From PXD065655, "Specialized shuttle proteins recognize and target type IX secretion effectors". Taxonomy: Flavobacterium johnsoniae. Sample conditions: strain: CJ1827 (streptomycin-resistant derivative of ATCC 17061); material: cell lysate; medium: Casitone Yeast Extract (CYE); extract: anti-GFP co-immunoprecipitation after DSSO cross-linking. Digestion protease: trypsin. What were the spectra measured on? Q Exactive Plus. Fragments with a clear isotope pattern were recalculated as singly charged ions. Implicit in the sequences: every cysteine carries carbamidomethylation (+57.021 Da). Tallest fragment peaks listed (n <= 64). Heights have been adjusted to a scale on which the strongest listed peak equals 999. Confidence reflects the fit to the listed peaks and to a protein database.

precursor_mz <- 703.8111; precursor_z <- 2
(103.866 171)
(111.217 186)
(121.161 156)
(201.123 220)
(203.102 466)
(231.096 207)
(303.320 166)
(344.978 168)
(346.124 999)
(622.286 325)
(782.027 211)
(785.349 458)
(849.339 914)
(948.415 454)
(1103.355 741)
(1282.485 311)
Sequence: TEDLVYYNM[+15.9949]DK, good
Modified residues: oxidation on M9 | Monoisotopic mass: 1405.6071 Da | Precursor mass error: +0.4 ppm | Explained intensity: 62% | Bonds covered: 4 of 10 | Stretches of unproven order: T1-E2, Y6-K11
Explained peaks:
849.339: y6
948.415: y7
231.096: b2
346.124: b3
622.286: y5-CH4SO
785.349: y6-CH4SO
203.102: a2